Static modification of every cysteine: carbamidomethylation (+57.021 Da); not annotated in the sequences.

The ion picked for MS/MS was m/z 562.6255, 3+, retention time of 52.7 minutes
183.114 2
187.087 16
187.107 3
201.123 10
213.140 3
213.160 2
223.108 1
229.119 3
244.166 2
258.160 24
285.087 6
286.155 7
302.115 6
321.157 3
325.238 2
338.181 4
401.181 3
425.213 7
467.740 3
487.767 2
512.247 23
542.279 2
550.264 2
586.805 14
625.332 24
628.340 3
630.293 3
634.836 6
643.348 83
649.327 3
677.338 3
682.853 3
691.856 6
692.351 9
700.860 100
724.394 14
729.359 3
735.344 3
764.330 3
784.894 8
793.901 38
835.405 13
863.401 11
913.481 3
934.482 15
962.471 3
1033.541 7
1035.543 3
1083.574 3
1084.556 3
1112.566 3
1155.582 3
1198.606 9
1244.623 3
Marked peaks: none
Best hit: unidentified
Measured neutral mass: 1684.855 Da

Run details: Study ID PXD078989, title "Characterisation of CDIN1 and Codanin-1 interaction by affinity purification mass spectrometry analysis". Sample species: Homo sapiens. Recorded for this sample: strain: HUDEP-2. Peptides were produced with trypsin as the protease. Fragment spectra were generated by HCD and measured on Q Exactive.